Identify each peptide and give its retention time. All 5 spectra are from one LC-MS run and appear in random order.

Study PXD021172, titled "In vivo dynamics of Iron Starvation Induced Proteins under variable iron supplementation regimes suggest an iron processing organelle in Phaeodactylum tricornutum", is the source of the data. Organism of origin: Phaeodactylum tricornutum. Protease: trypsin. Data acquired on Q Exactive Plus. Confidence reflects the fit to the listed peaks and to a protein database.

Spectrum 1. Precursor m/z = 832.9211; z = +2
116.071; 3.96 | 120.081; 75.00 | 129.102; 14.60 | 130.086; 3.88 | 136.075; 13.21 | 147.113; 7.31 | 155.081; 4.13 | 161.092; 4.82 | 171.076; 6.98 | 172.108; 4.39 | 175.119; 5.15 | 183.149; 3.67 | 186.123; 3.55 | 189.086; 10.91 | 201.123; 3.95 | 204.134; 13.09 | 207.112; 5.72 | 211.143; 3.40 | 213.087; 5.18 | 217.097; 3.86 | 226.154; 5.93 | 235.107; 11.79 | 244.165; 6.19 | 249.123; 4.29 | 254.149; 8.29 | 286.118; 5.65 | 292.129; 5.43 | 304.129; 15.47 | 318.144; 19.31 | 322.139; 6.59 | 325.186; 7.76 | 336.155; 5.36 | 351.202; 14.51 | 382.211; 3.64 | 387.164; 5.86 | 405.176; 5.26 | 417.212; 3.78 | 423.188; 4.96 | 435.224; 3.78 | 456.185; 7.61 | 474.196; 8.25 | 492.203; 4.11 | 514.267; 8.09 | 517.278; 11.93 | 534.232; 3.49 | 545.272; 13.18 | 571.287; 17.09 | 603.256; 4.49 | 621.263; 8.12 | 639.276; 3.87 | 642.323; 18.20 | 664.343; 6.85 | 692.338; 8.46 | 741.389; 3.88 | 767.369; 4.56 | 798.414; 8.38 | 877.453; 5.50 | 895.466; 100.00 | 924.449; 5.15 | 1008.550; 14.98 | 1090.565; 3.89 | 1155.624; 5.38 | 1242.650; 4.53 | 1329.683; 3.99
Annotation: 147.113 y1+, 204.134 y2+, 351.202 y3+, 514.267 y4+, 571.287 y5+, 642.323 y6+, 741.389 y7+, 798.414 y8+, 895.466 y9+, 1008.550 y10+, 1155.624 y11+, 1242.650 y12+, 1329.683 y13+, 189.086 b2+, 336.155 b3+, 423.188 b4+, 924.449 b9+, 129.102 y1-H2O+, 130.086 y1-NH3+, 186.123 y2-H2O+, 171.076 b2-H2O+, 318.144 b3-H2O+, 405.176 b4-H2O+, 639.276 b6-H2O+, 161.092 a2+, 155.081 PG internal, 183.149 LP-CO internal, 207.112 FS-CO internal, 211.143 LP internal, 217.097 FS-H2O internal, 235.107 FS internal, 249.123 TF internal, 254.149 PGV internal, 292.129 AGY internal, 304.129 FSS-H2O internal, 322.139 FSS internal, 325.186 PGVA internal, 382.211 PGVAG internal, 435.224 SSFL internal, 545.272 PGVAGY internal, 120.081 imm. F, 136.075 imm. Y
Potential peptides:
- STFSSFLPGVAGYFGK [firm, 99%]
RT (min): 74.8

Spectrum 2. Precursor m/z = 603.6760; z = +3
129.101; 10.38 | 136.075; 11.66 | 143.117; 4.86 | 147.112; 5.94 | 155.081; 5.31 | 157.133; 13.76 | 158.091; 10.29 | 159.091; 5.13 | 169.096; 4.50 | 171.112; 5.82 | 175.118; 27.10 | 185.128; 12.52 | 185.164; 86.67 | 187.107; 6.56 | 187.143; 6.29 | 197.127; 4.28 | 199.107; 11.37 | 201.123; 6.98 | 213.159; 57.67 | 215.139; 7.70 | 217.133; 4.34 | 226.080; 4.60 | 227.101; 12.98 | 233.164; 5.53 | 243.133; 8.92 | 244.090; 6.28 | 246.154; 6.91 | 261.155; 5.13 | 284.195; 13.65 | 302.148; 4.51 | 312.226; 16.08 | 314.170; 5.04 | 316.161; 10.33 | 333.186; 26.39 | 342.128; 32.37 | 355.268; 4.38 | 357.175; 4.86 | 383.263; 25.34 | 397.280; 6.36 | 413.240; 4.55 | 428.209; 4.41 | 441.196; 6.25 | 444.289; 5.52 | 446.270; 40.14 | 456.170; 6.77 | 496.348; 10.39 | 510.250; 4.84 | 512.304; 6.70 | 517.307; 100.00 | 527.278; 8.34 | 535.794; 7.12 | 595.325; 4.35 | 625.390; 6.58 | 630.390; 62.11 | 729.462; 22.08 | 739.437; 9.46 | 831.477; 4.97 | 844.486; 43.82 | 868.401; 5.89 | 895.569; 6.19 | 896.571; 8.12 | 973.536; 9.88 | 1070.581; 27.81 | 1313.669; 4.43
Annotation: 175.118 y1+, 246.154 y2+, 333.186 y3+, 446.270 y4+, 517.307 y5+, 630.390 y6+, 729.462 y7+, 844.486 y8+, 973.536 y9+, 1070.581 y10+, 535.794 y10++, 1313.669 y12+, 213.159 b2+, 312.226 b3+, 383.263 b4+, 496.348 b5+, 625.390 b6+, 739.437 b7+, 158.091 y1-NH3+, 316.161 y3-NH3+, 527.278 y10-NH3++, 185.164 a2+, 355.268 a4+, 143.117 VA-CO internal, 157.133 AI-CO internal, 171.112 VA internal, 185.128 AI internal, 199.107 PE-CO internal, 201.123 IS internal, 215.139 IE-CO internal, 226.080 EN-H2O internal, 227.101 PE internal, 243.133 IE internal, 244.090 EN internal, 284.195 IVA internal, 314.170 AIE internal, 342.128 PED internal, 357.175 IEN internal, 397.280 IVAI internal, 413.240 VAIE internal, 428.209 AIEN internal, 441.196 PEDV internal, 456.170 NPED internal
Potential peptides:
- VIVAIENPEDVIAISAR [firm, 99%]
RT (min): 66.5

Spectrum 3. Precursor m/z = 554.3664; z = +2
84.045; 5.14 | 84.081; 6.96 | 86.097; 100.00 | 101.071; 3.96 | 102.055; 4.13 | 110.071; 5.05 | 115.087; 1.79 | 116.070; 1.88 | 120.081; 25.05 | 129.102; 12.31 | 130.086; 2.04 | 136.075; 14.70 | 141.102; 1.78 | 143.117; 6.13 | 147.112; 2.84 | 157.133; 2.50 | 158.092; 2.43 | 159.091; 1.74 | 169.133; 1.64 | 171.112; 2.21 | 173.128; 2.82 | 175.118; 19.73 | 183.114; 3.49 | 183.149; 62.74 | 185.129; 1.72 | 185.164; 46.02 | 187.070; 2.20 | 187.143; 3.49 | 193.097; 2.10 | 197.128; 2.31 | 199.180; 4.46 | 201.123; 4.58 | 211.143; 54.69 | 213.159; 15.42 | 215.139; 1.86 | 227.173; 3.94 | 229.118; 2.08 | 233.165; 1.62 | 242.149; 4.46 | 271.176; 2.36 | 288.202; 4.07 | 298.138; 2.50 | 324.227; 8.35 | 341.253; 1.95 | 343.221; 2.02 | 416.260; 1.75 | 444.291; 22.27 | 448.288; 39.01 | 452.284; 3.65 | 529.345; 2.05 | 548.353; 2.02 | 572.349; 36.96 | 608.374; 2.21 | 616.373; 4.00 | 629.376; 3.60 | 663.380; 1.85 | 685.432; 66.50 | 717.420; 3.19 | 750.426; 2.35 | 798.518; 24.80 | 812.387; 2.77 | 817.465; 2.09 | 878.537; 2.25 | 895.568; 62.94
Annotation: 175.118 y1+, 288.202 y2+, 444.291 y4+, 572.349 y5+, 685.432 y6+, 343.221 y6++, 798.518 y7+, 895.568 y8+, 448.288 y8++, 213.159 b2+, 158.092 y1-NH3+, 271.176 y2-NH3+, 878.537 y8-NH3+, 185.164 a2+, 169.133 VP-CO internal, 183.149 PL-CO internal, 197.128 VP internal, 199.180 LI-CO internal, 211.143 PL internal, 227.173 LI internal, 242.149 IQ internal, 324.227 PLI internal, 452.284 PLIQ internal, 608.374 PLIQGV internal, 84.045 imm. Q-NH3, 86.097 imm. L/I, 101.071 imm. Q
Potential peptides:
- IVPLIQGVLR [firm, 99%]
RT (min): 58.9

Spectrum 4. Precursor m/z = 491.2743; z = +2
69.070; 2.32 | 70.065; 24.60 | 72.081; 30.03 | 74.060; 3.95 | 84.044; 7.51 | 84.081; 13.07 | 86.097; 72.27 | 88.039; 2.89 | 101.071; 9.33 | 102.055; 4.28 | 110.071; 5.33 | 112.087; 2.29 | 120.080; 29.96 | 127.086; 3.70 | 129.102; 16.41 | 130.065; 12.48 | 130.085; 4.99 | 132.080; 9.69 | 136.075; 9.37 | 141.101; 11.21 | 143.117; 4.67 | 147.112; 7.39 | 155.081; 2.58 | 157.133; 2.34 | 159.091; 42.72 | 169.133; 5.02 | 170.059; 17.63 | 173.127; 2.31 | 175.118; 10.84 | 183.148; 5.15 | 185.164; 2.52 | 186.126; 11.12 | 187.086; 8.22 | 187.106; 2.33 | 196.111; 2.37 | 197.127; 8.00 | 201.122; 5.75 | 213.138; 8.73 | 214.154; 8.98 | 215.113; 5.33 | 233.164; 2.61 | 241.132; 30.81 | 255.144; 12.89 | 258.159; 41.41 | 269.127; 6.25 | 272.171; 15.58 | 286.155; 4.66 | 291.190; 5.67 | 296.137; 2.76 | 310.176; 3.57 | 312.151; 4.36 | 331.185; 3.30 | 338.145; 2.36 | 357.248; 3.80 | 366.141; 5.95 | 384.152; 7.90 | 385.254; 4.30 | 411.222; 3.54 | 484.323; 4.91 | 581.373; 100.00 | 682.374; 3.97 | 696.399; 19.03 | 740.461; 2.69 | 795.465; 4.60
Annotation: 175.118 y1+, 272.171 y2+, 385.254 y3+, 484.323 y4+, 581.373 y5+, 291.190 y5++, 696.399 y6+, 795.465 y7+, 286.155 b2+, 255.144 y2-NH3+, 258.159 a2+, 169.133 PV-CO internal, 197.127 PV internal, 312.151 VDP internal, 411.222 VDPV internal, 70.065 imm. P, 72.081 imm. V, 86.097 imm. L/I, 88.039 imm. D, 112.087 imm. R-NH3, 159.091 imm. W
Potential peptides:
- WVDPVIPR [good, 90%]
RT (min): 46.1

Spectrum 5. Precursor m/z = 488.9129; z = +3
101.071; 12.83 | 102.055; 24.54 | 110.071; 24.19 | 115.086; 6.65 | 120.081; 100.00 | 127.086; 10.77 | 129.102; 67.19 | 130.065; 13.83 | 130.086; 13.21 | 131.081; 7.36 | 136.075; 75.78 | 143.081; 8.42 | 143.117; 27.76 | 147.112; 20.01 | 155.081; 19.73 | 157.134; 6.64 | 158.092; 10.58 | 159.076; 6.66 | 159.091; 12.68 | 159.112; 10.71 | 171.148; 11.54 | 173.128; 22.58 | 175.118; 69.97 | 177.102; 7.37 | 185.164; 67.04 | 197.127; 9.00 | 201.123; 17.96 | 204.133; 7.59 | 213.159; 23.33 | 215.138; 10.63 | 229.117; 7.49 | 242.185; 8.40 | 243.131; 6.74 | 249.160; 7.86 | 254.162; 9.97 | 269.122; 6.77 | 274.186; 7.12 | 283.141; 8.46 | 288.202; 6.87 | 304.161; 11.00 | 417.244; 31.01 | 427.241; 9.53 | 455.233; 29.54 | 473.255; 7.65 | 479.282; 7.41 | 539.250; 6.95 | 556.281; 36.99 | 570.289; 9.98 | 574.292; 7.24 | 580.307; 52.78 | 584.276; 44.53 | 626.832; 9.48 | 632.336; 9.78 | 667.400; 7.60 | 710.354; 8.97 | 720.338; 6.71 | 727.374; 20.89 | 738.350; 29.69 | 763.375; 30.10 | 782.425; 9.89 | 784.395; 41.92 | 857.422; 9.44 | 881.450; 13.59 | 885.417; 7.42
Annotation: 175.118 y1+, 304.161 y2+, 417.244 y3+, 580.307 y4+, 727.374 y5+, 784.395 y6+, 881.450 y7+, 254.162 b2+, 455.233 b4+, 584.276 b5+, 738.350 b7+, 885.417 b8+, 158.092 y1-NH3+, 710.354 y5-NH3+, 720.338 b7-H2O+, 427.241 a4+, 556.281 a5+, 857.422 a8+, 127.086 PG-CO internal, 155.081 PG internal, 215.138 LE-CO internal, 243.131 LE internal, 102.055 imm. E, 120.081 imm. F, 136.075 imm. Y
Potential peptides:
- RPSNEPGFYLER [firm, 99%]
RT (min): 30.1